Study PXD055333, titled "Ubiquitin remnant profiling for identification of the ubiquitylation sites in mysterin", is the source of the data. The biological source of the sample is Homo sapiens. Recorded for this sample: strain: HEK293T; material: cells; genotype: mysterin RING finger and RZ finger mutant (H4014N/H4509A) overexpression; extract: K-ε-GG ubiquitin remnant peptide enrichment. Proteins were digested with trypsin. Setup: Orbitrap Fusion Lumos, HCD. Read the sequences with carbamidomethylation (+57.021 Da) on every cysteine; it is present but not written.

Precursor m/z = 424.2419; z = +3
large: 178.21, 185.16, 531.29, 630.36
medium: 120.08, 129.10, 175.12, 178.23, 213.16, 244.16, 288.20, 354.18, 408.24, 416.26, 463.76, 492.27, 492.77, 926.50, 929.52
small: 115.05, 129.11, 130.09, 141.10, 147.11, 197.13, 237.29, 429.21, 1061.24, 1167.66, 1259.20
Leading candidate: VIEGK(gg)VDQIR
Confidence: confident
PTMs: a diglycine remnant of ubiquitin on K5; Formula: C54H95N17O18; Precursor error: -0.2 ppm; Share of listed intensity explained: 56%; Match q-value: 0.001; From protein: Phospholipid-transporting ATPase IH (ATP11A, P98196); Location: 586-595; Protein's organism: Homo sapiens
Peak annotations: [(175.12, "y1"), (185.16, "a2"), (213.16, "b2"), (288.20, "y2"), (416.26, "y3"), (429.21, "EGK(gg) internal"), (492.27, "b8++"), (492.77, "b8++ isotope"), (531.29, "y4"), (630.36, "y5"), (929.52, "y7")]